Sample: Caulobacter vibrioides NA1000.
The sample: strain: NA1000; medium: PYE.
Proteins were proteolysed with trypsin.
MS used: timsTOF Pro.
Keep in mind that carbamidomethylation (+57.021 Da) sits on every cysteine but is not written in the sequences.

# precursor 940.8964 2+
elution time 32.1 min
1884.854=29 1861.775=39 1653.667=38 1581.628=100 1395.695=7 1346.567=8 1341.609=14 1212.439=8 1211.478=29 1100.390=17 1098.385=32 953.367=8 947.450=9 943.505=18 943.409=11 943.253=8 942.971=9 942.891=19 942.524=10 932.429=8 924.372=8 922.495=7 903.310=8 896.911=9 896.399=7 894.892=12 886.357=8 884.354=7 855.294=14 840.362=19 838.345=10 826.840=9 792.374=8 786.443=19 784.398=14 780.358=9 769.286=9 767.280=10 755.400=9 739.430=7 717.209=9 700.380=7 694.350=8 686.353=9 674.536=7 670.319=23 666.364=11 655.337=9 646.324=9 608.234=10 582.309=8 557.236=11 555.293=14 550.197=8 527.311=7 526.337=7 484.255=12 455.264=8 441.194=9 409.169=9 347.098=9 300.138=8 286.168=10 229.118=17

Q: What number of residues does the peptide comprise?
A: 17 residues long.

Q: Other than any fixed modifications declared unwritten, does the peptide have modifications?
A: No, nothing to report.

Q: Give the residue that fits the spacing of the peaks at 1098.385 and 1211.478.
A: Spacing 113.093 -> leucine or isoleucine (L/I), residue mass 113.084.

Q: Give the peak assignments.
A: y5 608.234 | y7 855.294 | y10 1098.385 | y11 1211.478 | y14 1581.628 | y15++ 826.840 | y16++ 884.354 | b2 229.118 | b5 557.236 | b6 670.319 | internal PCLL 484.255

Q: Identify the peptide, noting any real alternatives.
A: IDAPCLLGGESCDGECK
Est. probability: 99%
Close rivals: none close

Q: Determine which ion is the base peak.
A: Ion y14 is the peak at m/z 1581.628: the last 14 residues (PCLLGGESCDGECK), charge 1+.

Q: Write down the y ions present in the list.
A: y5, y7, y10, y11, y14, y15 and y16.

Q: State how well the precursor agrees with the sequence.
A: Using the theoretical m/z of 940.8948, one obtains an error of +1.7 ppm.